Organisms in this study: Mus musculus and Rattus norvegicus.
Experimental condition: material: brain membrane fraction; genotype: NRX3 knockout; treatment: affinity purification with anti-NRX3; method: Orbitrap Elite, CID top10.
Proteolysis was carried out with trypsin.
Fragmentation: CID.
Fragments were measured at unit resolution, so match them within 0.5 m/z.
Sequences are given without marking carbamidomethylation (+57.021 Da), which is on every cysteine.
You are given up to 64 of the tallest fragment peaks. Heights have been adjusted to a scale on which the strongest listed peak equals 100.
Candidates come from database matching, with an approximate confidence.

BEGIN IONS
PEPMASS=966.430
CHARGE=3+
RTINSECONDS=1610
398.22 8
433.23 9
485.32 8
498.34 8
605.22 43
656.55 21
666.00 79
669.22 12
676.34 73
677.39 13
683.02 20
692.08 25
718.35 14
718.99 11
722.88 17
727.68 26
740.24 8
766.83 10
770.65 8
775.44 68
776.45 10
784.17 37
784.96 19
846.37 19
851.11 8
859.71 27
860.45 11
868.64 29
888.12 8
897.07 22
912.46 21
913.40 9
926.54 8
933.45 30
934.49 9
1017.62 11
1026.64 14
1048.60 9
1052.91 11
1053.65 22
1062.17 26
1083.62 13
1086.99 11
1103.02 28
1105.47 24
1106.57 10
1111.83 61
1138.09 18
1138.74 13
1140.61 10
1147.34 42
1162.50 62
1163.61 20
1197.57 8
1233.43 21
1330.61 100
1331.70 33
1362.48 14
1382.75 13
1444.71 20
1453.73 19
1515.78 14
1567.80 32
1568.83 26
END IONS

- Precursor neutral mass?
  The value is 2896.268 Da, the product of (m/z − 1.00728) and 3.

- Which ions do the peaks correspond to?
  y3 +EER at 433.23 | y5 +GD at 605.22 | y6 +A at 676.34 | y7 +V at 775.44 | y8 +A at 846.37 | y9 +S at 933.45 | y10 +D at 1048.60 | y11 +G at 1105.47 | y12 +G at 1162.50 | y14 +PA at 1330.61 | y14++ at 666.00 | y15 +N at 1444.71 | y15++ at 722.88 | y16 +A at 1515.78 | y19++ +GGA at 851.11 | b6 at 498.34 | b9 +GGG at 669.22 | b12 +GGE at 912.46 | b13++ +G at 485.32 | b15 +GG at 1083.62 | b16 +G at 1140.61 | b17 +G at 1197.57 | b19++ +GG at 656.55 | b20 +A at 1382.75 | b20++ at 692.08 | b21 +A at 1453.73 | b21++ at 727.68 | b22 +N at 1567.80 | b22++ at 784.17 | b24++ +PA at 868.64 | b25++ +G at 897.07 | b28++ +GDS at 1026.64 | b29++ +A at 1062.17 | b30++ +V at 1111.83 | b31++ +A at 1147.34 | b20-H2O++ at 683.02 | b21-H2O++ at 718.35 | b25-H2O++ at 888.12 | b28-H2O++ at 1017.62 | b31-H2O++ at 1138.09 | y13 or b33++ at 1233.43 | y6 13C at 677.39 | y7 13C at 776.45 | b12 13C at 913.40 | y9 13C at 934.49 | y11 13C at 1106.57 | y12 13C at 1163.61 | y14 13C at 1331.70 | b22 13C at 1568.83

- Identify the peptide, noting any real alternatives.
  1. RAAGAAGGGGGEGGGGGGGAANPAGGDSAVAGDEER (very strong)

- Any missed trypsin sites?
  1, located after R1.

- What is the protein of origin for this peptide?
  Potassium voltage-gated channel subfamily KQT member 3 (Kcnq3, Q8K3F6, Mus musculus), residues 7 to 42 (not unique: other genes encoding it, 1).